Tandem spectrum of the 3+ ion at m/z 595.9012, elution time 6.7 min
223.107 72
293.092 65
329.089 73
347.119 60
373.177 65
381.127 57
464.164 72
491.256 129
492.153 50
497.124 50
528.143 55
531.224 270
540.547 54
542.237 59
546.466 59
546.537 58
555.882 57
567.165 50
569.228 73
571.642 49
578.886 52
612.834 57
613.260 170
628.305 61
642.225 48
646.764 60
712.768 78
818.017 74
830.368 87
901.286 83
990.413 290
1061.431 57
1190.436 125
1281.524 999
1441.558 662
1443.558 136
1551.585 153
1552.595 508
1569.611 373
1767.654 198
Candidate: DTQC(cam)GYAC(cam)SDHGSATR
ID confidence: near certain, 99%
Runners-up: -
Mods: carbamidomethylation on C4 and carbamidomethylation on C8
Molecular formula: C68H104N24O29S2
Theoretical neutral mass: 1784.6842 Da
Error: -1.4 ppm
Explained intensity: 64%
Backbone bonds with an ion: 8 of 15
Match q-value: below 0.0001
Protein match: Probable aminopeptidase YDR415C (YDR415C, Q04033)
Species: Saccharomyces cerevisiae
Labelled peaks: 491.256 (y5); 531.224 (y10++); 628.305 (y6); 712.768 (y13-NH3++); 830.368 (y8); 990.413 (y9); 1061.431 (y10); 1281.524 (y12); 1441.558 (y13); 1551.585 (y14-H2O); 1552.595 (y14-NH3); 1569.611 (y14)

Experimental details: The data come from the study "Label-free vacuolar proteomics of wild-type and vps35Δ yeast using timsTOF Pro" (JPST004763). Source species: Saccharomyces cerevisiae. Recorded for this sample: strain: BY4741; material: isolated vacuoles; genotype: vps35 deletion; time: stationary phase. Digested with trypsin. Measured on timsTOF Pro.